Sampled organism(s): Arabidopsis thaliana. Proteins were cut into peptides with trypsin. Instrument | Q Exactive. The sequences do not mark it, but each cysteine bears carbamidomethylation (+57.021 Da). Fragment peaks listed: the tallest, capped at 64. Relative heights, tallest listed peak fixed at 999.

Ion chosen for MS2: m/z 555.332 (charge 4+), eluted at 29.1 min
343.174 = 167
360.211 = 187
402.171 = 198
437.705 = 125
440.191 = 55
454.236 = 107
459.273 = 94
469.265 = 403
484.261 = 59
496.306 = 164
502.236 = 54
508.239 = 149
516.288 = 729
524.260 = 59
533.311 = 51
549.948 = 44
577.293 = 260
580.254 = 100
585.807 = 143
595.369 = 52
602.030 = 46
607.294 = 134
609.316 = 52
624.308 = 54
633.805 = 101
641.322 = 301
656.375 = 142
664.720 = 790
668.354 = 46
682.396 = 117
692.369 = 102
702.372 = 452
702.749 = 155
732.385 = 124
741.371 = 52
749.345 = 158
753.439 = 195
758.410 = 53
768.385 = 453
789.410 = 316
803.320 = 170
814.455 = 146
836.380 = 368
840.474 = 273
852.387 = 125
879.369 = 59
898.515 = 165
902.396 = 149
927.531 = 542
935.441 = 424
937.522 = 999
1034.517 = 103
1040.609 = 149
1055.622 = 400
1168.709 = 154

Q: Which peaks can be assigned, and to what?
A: {"y4": 496.306, "y5": 595.369, "y6": 682.396, "y7": 753.439, "y8": 840.474, "y9": 937.522, "y9 2+": 469.265, "y10 2+": 533.311, "y16 3+": 602.030, "y18 3+": 664.720, "b8": 927.531, "b9": 1040.609}

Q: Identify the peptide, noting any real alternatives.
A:
1) ILSTINRELLKPSASVALHR (high, 99%)

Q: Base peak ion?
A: m/z 937.522 = y9; the last 9 residues (PSASVALHR), charge 1+.